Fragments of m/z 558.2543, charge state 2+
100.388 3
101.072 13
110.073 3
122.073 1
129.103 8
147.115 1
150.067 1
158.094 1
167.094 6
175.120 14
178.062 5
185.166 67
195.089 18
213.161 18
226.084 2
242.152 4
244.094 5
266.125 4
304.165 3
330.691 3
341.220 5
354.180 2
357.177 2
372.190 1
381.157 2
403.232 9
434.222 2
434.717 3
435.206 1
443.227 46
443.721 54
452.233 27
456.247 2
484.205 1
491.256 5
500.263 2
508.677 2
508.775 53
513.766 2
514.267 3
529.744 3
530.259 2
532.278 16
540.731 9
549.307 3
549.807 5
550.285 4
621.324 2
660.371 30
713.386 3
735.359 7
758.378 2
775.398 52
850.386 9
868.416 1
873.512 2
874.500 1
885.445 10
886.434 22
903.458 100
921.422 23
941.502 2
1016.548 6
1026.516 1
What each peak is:
175.12	y1
735.36	y6
850.39	y7
921.42	y8
529.74	y9 2+
195.09	b2
266.13	b3
381.16	b4
158.09	y1-NH3
167.09	a2
110.07	H immonium
Best match: GHADNAFNNR
ID confidence: 90%
PTMs: none | Molecular formula: C45H66N18O16 | Bonds covered: 5 of 9
Probably mixed in: VIQDKEVER, 2+, precursor 558.31. Ions: b2 213.16, y2 304.17, b3 341.22, y3 403.23, b4 456.25, y4 532.28, y5 660.37, b6 713.39, y6 775.40, y7 903.46, b8 941.50, y8 1016.55

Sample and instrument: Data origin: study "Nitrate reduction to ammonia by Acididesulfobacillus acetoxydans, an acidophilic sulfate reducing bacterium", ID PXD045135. The sample was obtained from Acididesulfobacillus acetoxydans. Sample conditions: strain: DSM 29876; material: cells; medium: anoxic basal medium with glycerol and yeast extract; time: mid-exponential phase; treatment: nitrate as electron acceptor (20 mM nitrate). The digest was prepared with trypsin. Setup: Orbitrap Exploris 480, HCD.